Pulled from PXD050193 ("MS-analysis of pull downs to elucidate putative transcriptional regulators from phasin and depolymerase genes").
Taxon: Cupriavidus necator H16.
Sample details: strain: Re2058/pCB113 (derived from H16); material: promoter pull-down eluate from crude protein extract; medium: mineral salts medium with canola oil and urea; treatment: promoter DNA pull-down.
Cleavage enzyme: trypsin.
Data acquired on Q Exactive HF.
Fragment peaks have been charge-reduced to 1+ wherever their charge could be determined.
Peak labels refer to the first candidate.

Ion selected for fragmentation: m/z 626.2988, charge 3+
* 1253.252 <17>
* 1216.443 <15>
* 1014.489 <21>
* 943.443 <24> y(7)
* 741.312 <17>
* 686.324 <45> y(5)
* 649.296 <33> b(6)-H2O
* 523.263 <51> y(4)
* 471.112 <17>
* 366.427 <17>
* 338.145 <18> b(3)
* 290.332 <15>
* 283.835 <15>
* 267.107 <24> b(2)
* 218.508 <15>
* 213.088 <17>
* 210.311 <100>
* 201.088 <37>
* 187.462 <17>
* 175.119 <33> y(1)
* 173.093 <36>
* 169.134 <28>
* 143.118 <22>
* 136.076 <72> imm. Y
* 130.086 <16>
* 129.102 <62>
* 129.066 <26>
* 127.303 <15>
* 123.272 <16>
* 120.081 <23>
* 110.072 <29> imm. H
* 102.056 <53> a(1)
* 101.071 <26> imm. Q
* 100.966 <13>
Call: EHAELSPVAEQYGQYR - 90%
Mods: none
Calculated mass: 1875.8751 Da
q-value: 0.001
Protein: Peptide chain release factor 1 (prfA, A0AAE5ZHF3)
Location: 41-56
Organism: Cupriavidus necator
Precursor neutral mass: 1875.875 Da
Residues whose order the peaks leave open: E1-H2, E4-A9, E10-Q11, G13-Y15